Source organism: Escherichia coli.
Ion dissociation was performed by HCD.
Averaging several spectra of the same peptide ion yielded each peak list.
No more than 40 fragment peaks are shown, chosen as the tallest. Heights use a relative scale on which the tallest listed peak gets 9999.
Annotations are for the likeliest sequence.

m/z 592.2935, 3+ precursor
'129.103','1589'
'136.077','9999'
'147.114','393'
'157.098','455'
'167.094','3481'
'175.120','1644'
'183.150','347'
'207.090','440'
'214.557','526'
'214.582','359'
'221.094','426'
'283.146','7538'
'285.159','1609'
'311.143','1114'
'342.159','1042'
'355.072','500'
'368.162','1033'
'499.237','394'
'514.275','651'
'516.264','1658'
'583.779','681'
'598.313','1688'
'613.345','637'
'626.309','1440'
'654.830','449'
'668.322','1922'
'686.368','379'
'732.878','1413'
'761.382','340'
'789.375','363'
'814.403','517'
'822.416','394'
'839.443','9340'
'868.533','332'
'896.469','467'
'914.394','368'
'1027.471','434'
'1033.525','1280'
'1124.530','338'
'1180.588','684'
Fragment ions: 175.120 y1 +R | 514.275 y4 +THT | 613.345 y5 +V | 839.443 y7 +PE | 1180.588 y9 +FH[+57.0215] | 654.830 y10^2+ +Q | 732.878 y12^2+ +GV | 814.403 y13^2+ +Y | 311.143 b2 +FY | 368.162 b3 +G | 822.416 y7-NH3 | 283.146 a2 | 129.103 int(GV-CO) | 157.098 int(GV) | 221.094 int(YG) | 285.159 int(GVQ) | 342.159 int(FH[+57.0215]) | 136.077 imm. Y
Candidate: FYGVQFH[+57.0215]PEVTHTR
Est. probability: 99%
Calculated monoisotopic mass: 1773.8587 Da | Bond coverage: 9 of 13 | Protein match: GMP synthase [glutamine-hydrolyzing] (guaA, P04079) | Residues: 175-188 | Organism: Escherichia coli | Order not fixed by the main ion series: F6-H7, P8-E9, T11-T13